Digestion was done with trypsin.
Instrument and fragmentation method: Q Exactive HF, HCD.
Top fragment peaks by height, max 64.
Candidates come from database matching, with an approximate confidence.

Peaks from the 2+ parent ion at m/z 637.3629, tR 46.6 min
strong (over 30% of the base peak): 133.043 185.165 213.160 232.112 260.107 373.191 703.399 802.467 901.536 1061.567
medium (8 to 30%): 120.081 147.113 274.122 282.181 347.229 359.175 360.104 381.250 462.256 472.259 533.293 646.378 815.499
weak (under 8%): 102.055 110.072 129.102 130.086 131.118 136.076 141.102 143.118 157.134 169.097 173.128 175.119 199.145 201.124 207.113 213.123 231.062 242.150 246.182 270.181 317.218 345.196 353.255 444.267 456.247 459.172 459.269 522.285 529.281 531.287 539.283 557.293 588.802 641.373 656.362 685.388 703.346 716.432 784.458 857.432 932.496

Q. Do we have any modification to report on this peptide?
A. Yes, namely carbamidomethylation on C3.

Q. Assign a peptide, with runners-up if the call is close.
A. VLC[Carbamidomethyl]VVGLADTVK [99%]

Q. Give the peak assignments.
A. y1-18 at 129.102 | y1-17 at 130.086 | C(cam) immonium at 133.043 | y1 at 147.113 | internal-TV-28 at 173.128 | a2 at 185.165 | internal-VV at 199.145 | internal-TV at 201.124 | b2 at 213.160 | internal-C[Carbamidomethyl]V-28 at 232.112 | internal-GLA at 242.150 | y2 at 246.182 | internal-C[Carbamidomethyl]V at 260.107 | internal-VGL at 270.181 | internal-LC[Carbamidomethyl] at 274.122 | a3 at 345.196 | y3 at 347.229 | internal-C[Carbamidomethyl]VV at 359.175 | b3 at 373.191 | a4 at 444.267 | y4 at 462.256 | b4 at 472.259 | y10-18^2 at 522.285 | y10^2 at 531.287 | y5 at 533.293 | y6 at 646.378 | y7-18 at 685.388 | y7 at 703.399 | y8-18 at 784.458 | y8 at 802.467 | y9 at 901.536 | y10 at 1061.567

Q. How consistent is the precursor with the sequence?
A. Calc. m/z 637.3629, error +0.1 ppm.

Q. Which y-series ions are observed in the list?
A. y1, y2, y3, y4, y5, y6, y7, y8, y9 and y10.